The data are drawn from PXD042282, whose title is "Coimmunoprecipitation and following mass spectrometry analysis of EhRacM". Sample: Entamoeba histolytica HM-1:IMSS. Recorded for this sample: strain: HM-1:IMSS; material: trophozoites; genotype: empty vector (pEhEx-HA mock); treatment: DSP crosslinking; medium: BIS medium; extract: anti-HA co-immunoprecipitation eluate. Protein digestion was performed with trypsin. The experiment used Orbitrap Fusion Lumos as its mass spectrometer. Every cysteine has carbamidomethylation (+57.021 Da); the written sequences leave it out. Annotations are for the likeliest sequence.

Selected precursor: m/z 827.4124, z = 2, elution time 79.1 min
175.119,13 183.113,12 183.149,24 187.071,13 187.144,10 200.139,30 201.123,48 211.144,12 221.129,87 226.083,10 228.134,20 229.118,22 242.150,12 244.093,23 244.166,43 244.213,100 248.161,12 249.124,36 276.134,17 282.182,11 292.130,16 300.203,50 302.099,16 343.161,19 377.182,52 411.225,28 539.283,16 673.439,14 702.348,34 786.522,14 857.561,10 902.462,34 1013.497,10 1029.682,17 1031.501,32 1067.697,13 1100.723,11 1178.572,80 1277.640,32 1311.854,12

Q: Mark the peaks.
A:
| m/z | ion |
|---|---|
| 248.161 | y2 |
| 411.225 | y3 |
| 539.283 | y4 |
| 702.348 | y5 |
| 902.462 | y7 |
| 1031.501 | y8 |
| 1178.572 | y9 |
| 1277.640 | y10 |
| 249.124 | b2 |
| 377.182 | b3 |
| 1013.497 | y8-H2O |
| 221.129 | a2 |
| 183.113 | internal-SI-H2O |
| 200.139 | internal-QV-CO |
| 201.123 | internal-SI |
| 228.134 | internal-QV |
| 276.134 | internal-FQ |
| 292.130 | internal-YQ |

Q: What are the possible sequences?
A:
1) TFQVFESIYQYTK	0.99

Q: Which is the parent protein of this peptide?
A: Strumpellin (EHI_045500, C4LTG1), residues 90 to 102.

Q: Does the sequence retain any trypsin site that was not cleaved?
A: None were missed.

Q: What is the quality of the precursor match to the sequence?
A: The calculated m/z is 827.4116, so the error is +1.0 ppm.